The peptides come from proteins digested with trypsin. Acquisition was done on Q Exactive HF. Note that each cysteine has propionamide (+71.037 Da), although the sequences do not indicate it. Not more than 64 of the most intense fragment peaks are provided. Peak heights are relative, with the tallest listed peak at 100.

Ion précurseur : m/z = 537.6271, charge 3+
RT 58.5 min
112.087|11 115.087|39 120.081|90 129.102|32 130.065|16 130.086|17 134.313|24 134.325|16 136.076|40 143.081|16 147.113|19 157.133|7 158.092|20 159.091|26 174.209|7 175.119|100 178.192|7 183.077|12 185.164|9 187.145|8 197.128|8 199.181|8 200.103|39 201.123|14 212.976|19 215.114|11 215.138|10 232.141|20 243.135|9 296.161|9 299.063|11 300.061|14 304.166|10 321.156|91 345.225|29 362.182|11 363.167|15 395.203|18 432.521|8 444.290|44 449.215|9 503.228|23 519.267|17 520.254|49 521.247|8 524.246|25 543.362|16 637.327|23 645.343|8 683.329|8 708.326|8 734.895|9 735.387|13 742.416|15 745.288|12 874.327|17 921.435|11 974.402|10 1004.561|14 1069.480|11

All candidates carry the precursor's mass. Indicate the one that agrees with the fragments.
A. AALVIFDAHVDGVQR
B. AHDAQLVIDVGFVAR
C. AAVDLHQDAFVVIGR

The answer is C. b and y ions with a match: 3 for A, 3 for B and 11 for C.

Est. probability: 99%
Peak annotations:
112.087 imm(R-NH3)
115.087 a2
120.081 imm(F)
143.081 b2
158.092 y1-NH3
175.119 y1
215.114 y2-NH3
232.141 y2
304.166 b6++
345.225 y3
444.290 y4
543.362 y5
734.895 y13++
735.387 b7
921.435 b9
1004.561 y9